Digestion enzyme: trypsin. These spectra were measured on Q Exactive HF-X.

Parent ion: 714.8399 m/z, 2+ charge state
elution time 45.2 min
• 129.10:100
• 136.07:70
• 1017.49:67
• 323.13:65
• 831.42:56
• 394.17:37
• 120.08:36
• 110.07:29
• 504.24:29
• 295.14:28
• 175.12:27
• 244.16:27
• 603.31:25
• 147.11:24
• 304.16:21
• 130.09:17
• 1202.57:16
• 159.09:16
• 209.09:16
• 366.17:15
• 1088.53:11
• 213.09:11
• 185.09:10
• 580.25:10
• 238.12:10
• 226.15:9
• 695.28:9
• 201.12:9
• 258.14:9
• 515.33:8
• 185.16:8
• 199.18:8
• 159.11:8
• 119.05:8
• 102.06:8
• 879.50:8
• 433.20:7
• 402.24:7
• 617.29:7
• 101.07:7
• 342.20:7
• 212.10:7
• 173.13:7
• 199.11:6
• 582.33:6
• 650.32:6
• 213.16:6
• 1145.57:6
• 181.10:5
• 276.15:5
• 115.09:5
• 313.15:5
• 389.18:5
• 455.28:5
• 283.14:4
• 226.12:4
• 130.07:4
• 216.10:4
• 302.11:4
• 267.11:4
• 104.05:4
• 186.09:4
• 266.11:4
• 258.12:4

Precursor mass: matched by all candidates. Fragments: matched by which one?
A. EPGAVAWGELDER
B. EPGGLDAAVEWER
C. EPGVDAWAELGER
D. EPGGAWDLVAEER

It is D, EPGGAWDLVAEER. b and y ion matches: 5 for A, 6 for B, 6 for C and 10 for D.

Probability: 99%
Ion assignments:
m/z 102.06: a1
m/z 159.09: imm(W)
m/z 175.12: y1
m/z 185.16: internal LV-CO
m/z 186.09: internal GGA
m/z 199.11: a2
m/z 209.09: b2-H2O
m/z 212.10: internal PGG
m/z 213.16: internal LV
m/z 258.12: internal AW
m/z 266.11: b3-H2O
m/z 283.14: internal PGGA
m/z 302.11: internal WD
m/z 304.16: y2
m/z 323.13: b4-H2O
m/z 394.17: b5-H2O
m/z 433.20: y3
m/z 504.24: y4
m/z 580.25: b6-H2O
m/z 603.31: y5
m/z 650.32: y12++
m/z 695.28: b7-H2O
m/z 831.42: y7
m/z 1017.49: y8
m/z 1088.53: y9
m/z 1202.57: y11